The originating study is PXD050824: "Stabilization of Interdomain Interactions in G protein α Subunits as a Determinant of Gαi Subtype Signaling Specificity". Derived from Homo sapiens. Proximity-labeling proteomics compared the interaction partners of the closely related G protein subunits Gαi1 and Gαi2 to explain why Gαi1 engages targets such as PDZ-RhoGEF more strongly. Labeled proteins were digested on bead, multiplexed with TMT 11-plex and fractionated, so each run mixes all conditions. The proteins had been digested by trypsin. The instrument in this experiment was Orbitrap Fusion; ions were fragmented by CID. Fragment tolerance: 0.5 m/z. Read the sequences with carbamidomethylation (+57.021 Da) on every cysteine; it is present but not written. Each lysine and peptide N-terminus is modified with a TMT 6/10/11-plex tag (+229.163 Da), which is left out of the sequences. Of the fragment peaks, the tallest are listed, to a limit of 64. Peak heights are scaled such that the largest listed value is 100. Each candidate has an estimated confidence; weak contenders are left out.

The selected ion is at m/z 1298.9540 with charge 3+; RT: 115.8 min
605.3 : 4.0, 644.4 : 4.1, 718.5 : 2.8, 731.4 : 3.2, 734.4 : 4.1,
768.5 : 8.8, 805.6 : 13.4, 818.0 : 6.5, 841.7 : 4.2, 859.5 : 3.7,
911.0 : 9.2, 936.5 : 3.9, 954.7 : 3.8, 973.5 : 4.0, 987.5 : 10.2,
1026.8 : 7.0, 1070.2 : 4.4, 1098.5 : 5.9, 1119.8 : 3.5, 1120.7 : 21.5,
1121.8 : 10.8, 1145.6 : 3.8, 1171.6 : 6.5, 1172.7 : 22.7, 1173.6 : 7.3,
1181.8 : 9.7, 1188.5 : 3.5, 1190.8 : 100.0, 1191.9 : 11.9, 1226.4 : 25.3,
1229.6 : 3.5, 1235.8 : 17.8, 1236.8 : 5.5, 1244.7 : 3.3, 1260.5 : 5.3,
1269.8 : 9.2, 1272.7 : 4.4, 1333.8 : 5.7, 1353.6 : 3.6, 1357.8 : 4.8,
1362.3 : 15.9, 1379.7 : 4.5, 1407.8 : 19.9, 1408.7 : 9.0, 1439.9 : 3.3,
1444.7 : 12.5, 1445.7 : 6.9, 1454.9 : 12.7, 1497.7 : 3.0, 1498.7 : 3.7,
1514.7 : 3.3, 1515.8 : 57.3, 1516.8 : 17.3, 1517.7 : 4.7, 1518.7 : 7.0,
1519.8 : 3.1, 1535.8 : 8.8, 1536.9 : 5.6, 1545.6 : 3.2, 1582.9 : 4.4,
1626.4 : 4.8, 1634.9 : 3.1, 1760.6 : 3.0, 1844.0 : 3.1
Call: EEGVSQQGQGAGSAPSGSGSSWVQGDDPSMSLTQK
How sure: 99%
Mods: only the fixed ones
Theoretical neutral mass: 3893.8379 Da
From protein: 182 kDa tankyrase-1-binding protein (TNKS1BP1, Q9C0C2)
Location: 521-555
Neutral mass: 3893.840 Da
Annotated peaks:
m/z 1190.8: y21^2
m/z 1515.8: b14
m/z 1226.4: y22^2
m/z 1172.7: b9
m/z 1120.7: y8
m/z 1407.8: y11
m/z 1235.8: y9 or b24-H2O^2
m/z 1516.8: b14 isotope
m/z 1362.3: y26^2
m/z 805.6: y5
m/z 1454.9: y28^2
m/z 1444.7: b13
m/z 1121.8: y8 isotope
m/z 987.5: b7
m/z 1181.8: y21-H2O^2
m/z 1269.8: y23^2
m/z 911.0: y14^2
m/z 1408.7: y11 isotope
m/z 1535.8: y12
m/z 768.5: y12^2
m/z 1173.6: b9 isotope
m/z 1026.8: y17^2
m/z 1171.6: b23-H2O^2
m/z 818.0: y13^2
m/z 1357.8: b12
m/z 1626.4: y31^2
m/z 1070.2: y18^2
m/z 1272.7: a11
m/z 1582.9: y30^2
m/z 644.4: b4
m/z 605.3: y3
m/z 936.5: y6
m/z 954.7: y15^2
m/z 859.5: b6
m/z 1498.7: b14-NH3
m/z 1229.6: b10
m/z 1244.7: b24^2
m/z 731.4: b5
m/z 1634.9: y13
m/z 1844.0: b18
m/z 1497.7: b14-H2O
m/z 718.5: y4